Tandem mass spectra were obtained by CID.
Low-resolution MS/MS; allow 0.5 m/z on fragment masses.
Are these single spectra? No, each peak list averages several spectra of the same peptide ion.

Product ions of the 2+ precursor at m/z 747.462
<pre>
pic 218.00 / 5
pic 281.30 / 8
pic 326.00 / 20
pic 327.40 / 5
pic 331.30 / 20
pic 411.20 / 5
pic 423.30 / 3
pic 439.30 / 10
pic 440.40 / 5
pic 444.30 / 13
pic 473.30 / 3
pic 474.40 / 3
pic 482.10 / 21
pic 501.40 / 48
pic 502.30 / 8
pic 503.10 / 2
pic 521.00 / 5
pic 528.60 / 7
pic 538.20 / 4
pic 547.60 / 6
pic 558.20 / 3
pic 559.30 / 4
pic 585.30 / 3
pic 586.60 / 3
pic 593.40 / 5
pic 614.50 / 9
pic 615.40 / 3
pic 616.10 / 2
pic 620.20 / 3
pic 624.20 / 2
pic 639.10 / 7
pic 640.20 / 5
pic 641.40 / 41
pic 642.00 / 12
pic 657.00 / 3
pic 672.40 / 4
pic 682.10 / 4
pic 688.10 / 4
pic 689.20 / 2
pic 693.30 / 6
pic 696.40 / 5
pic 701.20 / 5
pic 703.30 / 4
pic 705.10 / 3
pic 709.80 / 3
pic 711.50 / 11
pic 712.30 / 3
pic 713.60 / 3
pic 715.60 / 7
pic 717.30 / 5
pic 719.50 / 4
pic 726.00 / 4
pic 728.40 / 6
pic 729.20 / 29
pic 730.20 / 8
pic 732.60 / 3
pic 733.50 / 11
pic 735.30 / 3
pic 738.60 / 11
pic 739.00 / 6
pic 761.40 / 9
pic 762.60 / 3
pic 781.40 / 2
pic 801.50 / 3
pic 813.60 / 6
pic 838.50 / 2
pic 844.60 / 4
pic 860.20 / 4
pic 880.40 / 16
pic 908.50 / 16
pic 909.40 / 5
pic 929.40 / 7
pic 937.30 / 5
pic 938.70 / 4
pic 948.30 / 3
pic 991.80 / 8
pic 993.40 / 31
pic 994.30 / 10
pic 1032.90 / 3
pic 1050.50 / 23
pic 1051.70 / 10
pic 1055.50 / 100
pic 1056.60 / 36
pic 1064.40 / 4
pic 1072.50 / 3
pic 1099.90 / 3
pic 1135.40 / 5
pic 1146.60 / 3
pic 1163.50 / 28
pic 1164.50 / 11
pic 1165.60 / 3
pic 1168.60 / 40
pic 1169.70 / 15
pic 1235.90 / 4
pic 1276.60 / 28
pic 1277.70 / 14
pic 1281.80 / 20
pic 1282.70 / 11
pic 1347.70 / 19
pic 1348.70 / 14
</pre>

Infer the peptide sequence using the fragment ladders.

Given a precursor m/z of 747.462 and a charge of 2+, the neutral mass equals 1492.909 Da.

y-ion ladder, read starting at the C-terminus, from H2O plus a proton (19.018):
y2 218.00: +198.98 = a gap consistent with A + K/Q
y3 331.30: +113.30 = L/I
y4 444.30: +113.00 = L/I
y5 501.40: +57.10 = G
y6 614.50: +113.10 = L/I
y7 761.40: +146.90 = F
y8 908.50: +147.10 = a mass that would fit F, or M(+15.99)
y9 1055.50: +147.00 = F
y10 1168.60: +113.10 = L/I
y11 1281.80: +113.20 = L/I
Last y -> MH+ (whole peptide): 212.12 = a gap consistent with D + P, or L/I + V

Take a proton (1.007) as the start and read the b series from the N-terminus:
b ion 326.00: +324.99 = an unread stretch
b ion 439.30: +113.30 = L/I
b ion 733.50: +294.20 = a gap consistent with F + F, or F + M(+15.99), or M + Y, or M(+15.99) + M(+15.99)
b ion 880.40: +146.90 = F
b ion 993.40: +113.00 = L/I
b ion 1050.50: +57.10 = G
b ion 1163.50: +113.00 = L/I
b ion 1276.60: +113.10 = L/I
b ion 1347.70: +71.10 = A
Gap between the last b ion and the whole peptide (MH+, less water): 128.21 = K/Q

These steps get as far as [gap 212.12]LLF[gap 147.10]FLGLLA(K/Q), leaving the gaps open. Read L as L or I.

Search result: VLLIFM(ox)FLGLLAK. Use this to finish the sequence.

212.12 Da is VL, whose residues add up to 212.152.
147.10 Da is M(ox), whose residues add up to 147.035.
Total: 1492.909 Da calculated, 1492.909 Da from the precursor.

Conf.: 0.99
Peak labels:
y2 218.00
y3 331.30
y4 444.30
y5 501.40
y6 614.50
y7 761.40
y8 908.50
y9 1055.50
y10 1168.60
y11 1281.80
y11^2 641.40
b3 326.00
b4 439.30
b6 733.50
b7 880.40
b8 993.40
b9 1050.50
b10 1163.50
b11 1276.60
b12 1347.70
a4 411.20
precursor-18^2 738.60
y5+i 502.30
y6+i 615.40
y7+i 762.60
y8+i 909.40
b8+i 994.30
b9+i 1051.70
y9+i 1056.60
b10+i 1164.50
y10+i 1169.70
b11+i 1277.70
y11+i 1282.70
b12+i 1348.70